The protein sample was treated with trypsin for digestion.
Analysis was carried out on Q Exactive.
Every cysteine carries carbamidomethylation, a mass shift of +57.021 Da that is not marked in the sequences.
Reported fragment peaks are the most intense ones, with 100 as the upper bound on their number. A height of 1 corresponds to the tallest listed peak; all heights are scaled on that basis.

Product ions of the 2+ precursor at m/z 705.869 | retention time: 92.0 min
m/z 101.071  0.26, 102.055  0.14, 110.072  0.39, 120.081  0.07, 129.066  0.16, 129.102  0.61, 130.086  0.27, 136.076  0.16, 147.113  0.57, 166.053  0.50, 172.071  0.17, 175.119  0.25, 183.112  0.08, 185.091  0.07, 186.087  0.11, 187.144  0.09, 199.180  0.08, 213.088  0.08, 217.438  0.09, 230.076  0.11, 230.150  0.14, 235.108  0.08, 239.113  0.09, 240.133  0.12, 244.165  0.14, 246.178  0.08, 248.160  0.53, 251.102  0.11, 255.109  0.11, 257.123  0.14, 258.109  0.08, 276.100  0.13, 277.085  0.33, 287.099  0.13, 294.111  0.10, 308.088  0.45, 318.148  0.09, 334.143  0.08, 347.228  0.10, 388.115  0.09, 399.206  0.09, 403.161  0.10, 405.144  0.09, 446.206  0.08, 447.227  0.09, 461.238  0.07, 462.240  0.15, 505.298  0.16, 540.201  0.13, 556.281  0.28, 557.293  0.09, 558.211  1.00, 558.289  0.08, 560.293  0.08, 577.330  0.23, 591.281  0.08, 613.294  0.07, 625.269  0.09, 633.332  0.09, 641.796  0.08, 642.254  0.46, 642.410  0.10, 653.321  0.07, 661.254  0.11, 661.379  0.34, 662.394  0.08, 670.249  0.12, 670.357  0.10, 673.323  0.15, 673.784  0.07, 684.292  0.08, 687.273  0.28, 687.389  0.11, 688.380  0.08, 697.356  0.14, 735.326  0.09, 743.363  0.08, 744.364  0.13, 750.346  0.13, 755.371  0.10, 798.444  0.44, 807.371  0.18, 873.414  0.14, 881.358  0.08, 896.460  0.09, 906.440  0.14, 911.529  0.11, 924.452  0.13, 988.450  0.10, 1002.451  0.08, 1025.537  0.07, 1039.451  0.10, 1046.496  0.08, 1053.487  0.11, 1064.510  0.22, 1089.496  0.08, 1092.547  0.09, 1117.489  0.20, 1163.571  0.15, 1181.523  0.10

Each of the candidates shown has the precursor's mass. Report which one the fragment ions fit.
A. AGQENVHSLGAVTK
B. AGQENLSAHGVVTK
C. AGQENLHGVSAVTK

C fits best. Matched b and y ions by option: 9 for A, 11 for B and 16 for C.

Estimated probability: 0.99
Peak assignments: 147.113: y1 | 248.160: y2 | 347.228: y3 | 505.298: y5 | 661.379: y7 | 798.444: y8 | 911.529: y9 | 670.357: y13++ | 129.066: b2 | 257.123: b3 | 613.294: b6 | 750.346: b7 | 807.371: b8 | 906.440: b9 | 1064.510: b11 | 1163.571: b12 | 129.102: y1-H2O | 130.086: y1-NH3 | 230.150: y2-H2O | 633.332: y12-NH3++ | 239.113: b3-H2O | 1046.496: b11-H2O | 101.071: a2 | 697.356: parent-NH3++ | 102.055: immonium E | 110.072: immonium H